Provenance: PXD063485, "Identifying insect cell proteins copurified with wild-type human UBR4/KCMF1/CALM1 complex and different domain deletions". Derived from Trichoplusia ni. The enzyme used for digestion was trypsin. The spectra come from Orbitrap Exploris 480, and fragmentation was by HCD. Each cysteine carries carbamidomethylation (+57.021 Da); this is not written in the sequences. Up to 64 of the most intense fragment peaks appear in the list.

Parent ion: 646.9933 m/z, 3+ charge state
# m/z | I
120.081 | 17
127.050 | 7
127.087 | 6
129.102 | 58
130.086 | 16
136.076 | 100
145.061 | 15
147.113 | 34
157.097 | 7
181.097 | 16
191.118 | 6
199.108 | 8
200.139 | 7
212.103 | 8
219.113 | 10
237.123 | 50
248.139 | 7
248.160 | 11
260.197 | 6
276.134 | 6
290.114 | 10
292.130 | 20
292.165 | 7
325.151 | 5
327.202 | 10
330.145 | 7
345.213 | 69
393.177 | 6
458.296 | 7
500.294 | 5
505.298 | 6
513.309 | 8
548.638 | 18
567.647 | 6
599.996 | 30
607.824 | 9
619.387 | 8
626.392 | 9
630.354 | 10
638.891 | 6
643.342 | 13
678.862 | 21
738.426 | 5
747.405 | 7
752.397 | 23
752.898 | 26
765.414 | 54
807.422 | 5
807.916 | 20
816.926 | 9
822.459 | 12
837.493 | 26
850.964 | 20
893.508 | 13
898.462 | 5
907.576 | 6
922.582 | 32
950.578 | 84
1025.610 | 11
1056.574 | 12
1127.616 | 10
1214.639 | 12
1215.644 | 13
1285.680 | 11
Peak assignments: 120.081 imm F, 129.102 y1-H2O, 130.086 y1-NH3, 136.076 imm Y, 145.061 b1, 147.113 y1, 260.197 y2, 290.114 b2-H2O, 393.177 int ASAY, 505.298 y5, 607.824 y11++, 643.342 y12++, 678.862 y13++, 747.405 y7-H2O, 752.397 y14++, 752.898 y14++ isotope, 765.414 y7, 807.422 y15-H2O++, 807.916 y15-NH3++, 893.508 y8, 1056.574 y9, 1127.616 y10, 1214.639 y11, 1215.644 y11 isotope, 1285.680 y12
Proposed sequence: (carb)-TYQFAASAYKPYGTSIK (probable, 85%); something unlisted (unlikely, 15%)
Modifications: carbamylation on the N-terminus
Formula: C90H131N21O27
Bonds covered: 12 of 16
Protein: Digestive cysteine proteinase 2 (LOC113494464, A0A7E5VJZ2)